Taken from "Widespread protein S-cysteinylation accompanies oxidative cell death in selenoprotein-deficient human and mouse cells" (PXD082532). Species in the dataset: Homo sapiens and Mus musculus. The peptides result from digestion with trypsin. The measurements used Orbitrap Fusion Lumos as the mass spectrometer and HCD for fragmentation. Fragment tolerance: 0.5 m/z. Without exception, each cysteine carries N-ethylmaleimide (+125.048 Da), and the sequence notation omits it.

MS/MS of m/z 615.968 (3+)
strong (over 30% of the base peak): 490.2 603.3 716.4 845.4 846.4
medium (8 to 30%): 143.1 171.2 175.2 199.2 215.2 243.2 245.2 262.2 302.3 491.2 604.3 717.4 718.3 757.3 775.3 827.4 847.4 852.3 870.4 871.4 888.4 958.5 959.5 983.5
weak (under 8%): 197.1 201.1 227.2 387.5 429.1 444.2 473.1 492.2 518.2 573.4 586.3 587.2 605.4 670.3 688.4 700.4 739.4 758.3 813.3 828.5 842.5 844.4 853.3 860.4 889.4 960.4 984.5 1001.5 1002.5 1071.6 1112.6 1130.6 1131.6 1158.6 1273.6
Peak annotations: y1 175.2, y2 262.2, y3 490.2, y4 603.3, y4(2+) 302.3, y5 716.4, y6 845.4, y7 958.5, y8 1071.6, y9 1158.6, y10 1273.6, b2 171.2, b5 444.2, b6 573.4, b7 688.4, b8 775.3, b9 888.4, b10 1001.5, b11 1130.6, y2-NH3 245.2, y3-NH3 473.1, y4-NH3 586.3, b7-H2O 670.3, b8-H2O 757.3, b9-H2O 870.4, b10-H2O 983.5, b11-H2O 1112.6, a2 143.1, y6-H2O or b15-H2O(2+) 827.4, y3 13C 491.2, y4 13C 604.3, y5 13C 717.4, b8-H2O 13C 758.3, y6 13C 846.4, b9-H2O 13C 871.4, b9 13C 889.4, y7 13C 959.5, b10-H2O 13C 984.5, b10 13C 1002.5, b11 13C 1131.6
Top candidate: GLGTDEDSLIEIICSR, probability 0.99
Mods: only the fixed ones
Calculated monoisotopic mass: 1844.8826 Da
Measured neutral mass: 1844.882 Da